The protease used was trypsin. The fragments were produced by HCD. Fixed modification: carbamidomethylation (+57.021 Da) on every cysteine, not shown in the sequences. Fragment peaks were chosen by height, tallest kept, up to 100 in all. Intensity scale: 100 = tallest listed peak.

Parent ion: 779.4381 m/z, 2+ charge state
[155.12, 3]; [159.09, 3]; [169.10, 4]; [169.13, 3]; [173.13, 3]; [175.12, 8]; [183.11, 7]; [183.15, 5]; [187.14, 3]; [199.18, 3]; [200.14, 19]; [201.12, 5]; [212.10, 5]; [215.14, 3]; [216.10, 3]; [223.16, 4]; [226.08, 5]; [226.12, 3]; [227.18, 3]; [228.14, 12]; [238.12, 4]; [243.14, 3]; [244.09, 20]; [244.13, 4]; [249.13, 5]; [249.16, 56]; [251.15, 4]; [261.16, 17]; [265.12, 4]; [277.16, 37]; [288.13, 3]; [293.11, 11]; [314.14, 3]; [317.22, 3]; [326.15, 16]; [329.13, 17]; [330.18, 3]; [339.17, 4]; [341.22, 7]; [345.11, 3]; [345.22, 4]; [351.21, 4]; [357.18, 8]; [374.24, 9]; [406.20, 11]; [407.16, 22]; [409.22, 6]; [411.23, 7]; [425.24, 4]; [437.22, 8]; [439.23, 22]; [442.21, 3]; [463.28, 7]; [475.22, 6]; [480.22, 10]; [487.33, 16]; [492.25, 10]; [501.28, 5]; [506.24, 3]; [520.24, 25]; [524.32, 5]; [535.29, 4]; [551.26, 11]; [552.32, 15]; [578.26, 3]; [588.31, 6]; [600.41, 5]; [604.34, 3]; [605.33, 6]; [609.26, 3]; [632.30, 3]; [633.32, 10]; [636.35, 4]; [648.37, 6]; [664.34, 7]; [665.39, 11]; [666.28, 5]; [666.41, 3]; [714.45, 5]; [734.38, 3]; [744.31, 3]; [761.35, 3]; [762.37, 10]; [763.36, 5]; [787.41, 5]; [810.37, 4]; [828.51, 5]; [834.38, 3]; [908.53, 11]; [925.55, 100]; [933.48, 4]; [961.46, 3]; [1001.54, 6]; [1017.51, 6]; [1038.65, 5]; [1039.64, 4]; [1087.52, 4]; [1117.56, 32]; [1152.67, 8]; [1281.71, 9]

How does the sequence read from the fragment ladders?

The precursor at m/z 779.4381 with charge 2+ has a neutral mass of 1556.862 Da.

y series, read from the C-terminus, starting from water plus a proton (19.018):
y2 261.16: +242.14 = a gap that fits E + L/I, or K + N (order open)
y3 374.24: +113.08 = L/I
y4 487.33: +113.09 = L/I
y5 600.41: +113.08 = L/I
y6 714.45: +114.04 = N
y7 828.51: +114.06 = N
y8 925.55: +97.04 = P
y9 1038.65: +113.10 = L/I
Subtracting the last y ion from MH+: 519.22 = a stretch of undetermined residues

b ions read from the N-terminal end; the starting point is a proton (1.007):
b2 277.16: +276.15 = a gap that fits L/I + Y (order open)
b3 406.20: +129.04 = E
b4 520.24: +114.04 = N
b5 633.32: +113.08 = L/I

These singly charged ions give only part of the sequence: <276.15>ENLPNNLLL<242.14>. Each L may be isoleucine.

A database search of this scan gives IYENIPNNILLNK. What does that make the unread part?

276.15 Da is IY, whose residues add up to 276.147.
242.14 Da is NK, whose residues add up to 242.138.
Total: 1556.856 Da calculated, 1556.862 Da from the precursor.

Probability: 0.99
Fragment assignments:
- y8, 925.55
- a2, 249.16
- b2, 277.16
- b4, 520.24
- internal-YEN, 407.16
- internal-NIPN, 439.23
- y2, 261.16
- y4, 487.33
- internal-PNN, 326.15
- b3, 406.20
- y8-NH3, 908.53
- b5, 633.32
- a4, 492.25
- y3, 374.24
- y11, 1281.71
- y10, 1152.67
- internal-ENI, 357.18
- y8^2, 463.28
- internal-NIL, 341.22
- a5, 605.33
- y6, 714.45
- y5, 600.41
- y7, 828.51
- y9, 1038.65
- internal-ENI-H2O, 339.17
- y2-NH3, 244.13